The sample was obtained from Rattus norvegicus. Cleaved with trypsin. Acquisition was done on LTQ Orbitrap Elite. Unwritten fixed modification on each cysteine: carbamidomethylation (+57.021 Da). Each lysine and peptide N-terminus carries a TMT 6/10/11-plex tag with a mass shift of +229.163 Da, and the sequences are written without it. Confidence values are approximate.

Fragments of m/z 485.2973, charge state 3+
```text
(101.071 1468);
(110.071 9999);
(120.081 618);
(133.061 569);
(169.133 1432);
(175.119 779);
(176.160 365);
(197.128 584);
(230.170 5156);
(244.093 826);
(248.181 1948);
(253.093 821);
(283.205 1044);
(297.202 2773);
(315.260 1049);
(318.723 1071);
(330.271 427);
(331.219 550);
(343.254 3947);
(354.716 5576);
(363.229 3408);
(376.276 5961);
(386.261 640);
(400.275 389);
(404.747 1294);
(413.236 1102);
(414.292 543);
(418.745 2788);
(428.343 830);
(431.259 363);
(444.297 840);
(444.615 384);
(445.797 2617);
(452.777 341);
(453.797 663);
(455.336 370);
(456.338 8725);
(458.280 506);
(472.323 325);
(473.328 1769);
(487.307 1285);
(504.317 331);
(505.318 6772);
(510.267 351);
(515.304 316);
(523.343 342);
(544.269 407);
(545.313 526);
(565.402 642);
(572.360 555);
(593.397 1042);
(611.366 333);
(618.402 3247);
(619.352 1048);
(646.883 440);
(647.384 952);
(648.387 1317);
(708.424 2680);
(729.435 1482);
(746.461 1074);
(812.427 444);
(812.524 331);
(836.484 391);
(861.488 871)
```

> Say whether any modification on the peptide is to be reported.
The answer is no.

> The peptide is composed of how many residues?
8 residues long.

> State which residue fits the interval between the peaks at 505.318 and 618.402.
Peak-to-peak difference 113.084; matches leucine or isoleucine (L/I), residue mass 113.084.

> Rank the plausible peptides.
#1 LLHDQIEK	0.99

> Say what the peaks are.
* 101.071 = Imm-Q
* 110.071 = Imm-H
* 230.170 = intact tag
* 244.093 = int(DQ)
* 253.093 = int(HD)
* 297.202 = b3(2+)
* 315.260 = a1
* 343.254 = b1
* 354.716 = b4(2+)
* 376.276 = y1
* 418.745 = b5(2+)
* 428.343 = a2
* 456.338 = b2
* 487.307 = y2-H2O
* 505.318 = y2
* 565.402 = a3
* 593.397 = b3
* 618.402 = y3
* 708.424 = b4
* 729.435 = y4-NH3
* 746.461 = y4
* 836.484 = b5
* 861.488 = y5

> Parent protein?
Nucleoprotein TPR (Tpr, F1MA98), residues 1158 to 1165.